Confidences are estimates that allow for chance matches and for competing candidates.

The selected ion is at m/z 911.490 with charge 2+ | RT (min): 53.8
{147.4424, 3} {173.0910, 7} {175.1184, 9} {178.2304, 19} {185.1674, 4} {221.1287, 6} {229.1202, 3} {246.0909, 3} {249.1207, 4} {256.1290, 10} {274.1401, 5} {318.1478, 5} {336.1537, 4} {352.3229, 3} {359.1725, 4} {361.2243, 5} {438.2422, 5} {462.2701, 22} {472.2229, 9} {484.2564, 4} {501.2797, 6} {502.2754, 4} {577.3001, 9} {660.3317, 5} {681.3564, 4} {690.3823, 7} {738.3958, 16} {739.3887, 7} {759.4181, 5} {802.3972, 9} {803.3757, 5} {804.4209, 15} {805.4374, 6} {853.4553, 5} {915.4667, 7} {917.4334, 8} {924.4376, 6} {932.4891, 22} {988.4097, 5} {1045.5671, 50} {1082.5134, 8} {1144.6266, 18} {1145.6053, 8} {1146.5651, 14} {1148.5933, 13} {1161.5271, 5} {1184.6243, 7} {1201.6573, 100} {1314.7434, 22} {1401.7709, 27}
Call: TATFSIGVLQNIDTSVR
Match confidence: 99%
Theoretical neutral mass: 1820.9632 Da; Intensity explained: 65%; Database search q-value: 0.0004; Observed mass: 1820.965 Da; Residues the ladder does not order: T1-A2, S15-V16
Explained peaks:
1201.6573  y11
1045.5671  y9
1401.7709  y13
932.4891  y8
1314.7434  y12
462.2701  y4
1144.6266  y10
804.4209  y7
256.1290  b3-H2O
577.3001  y5
175.1184  y1
915.4667  y8-NH3
173.0910  b2
1184.6243  y11-NH3
690.3823  y6
361.2243  y3
318.1478  internal-TFS-H2O
759.4181  b8-H2O
660.3317  b7-H2O
274.1401  b3
336.1537  internal-TFS
229.1202  internal-ID

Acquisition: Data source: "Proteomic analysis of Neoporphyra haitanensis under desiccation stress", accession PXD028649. Sample organism: Pyropia haitanensis. Experimental condition: material: thalli; treatment: hydrated (control). Proteins were digested with trypsin. Peptides were fragmented with HCD and the spectra were recorded on Orbitrap Fusion Lumos.